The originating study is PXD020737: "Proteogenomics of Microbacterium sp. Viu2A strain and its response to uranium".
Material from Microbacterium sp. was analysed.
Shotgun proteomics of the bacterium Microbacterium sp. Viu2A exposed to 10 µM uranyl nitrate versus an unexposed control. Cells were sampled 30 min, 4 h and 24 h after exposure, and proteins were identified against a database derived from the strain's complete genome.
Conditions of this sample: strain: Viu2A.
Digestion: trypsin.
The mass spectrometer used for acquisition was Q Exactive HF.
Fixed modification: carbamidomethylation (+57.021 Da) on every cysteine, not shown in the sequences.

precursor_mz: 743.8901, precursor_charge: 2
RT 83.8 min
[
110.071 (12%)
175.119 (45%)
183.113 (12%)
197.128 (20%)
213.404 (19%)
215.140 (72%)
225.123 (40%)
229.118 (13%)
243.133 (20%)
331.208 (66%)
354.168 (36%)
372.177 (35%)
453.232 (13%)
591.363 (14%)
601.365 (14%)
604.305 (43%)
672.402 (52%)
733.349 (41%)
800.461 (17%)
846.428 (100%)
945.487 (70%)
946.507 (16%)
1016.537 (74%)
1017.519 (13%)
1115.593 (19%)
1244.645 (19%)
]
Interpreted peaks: 175.119 y1 | 331.208 y3 | 604.305 y6 | 733.349 y7 | 846.428 y8 | 945.487 y9 | 1016.537 y10 | 1115.593 y11 | 1244.645 y12 | 243.133 b2 | 372.177 b3 | 225.123 b2-18 | 354.168 b3-18 | 453.232 b4-18 | 215.140 a2 | 229.118 internal-EV
First choice: EIEVAVLESADGVR [almost certain, 99%]
PTMs: none
Theoretical neutral mass: 1485.7675 Da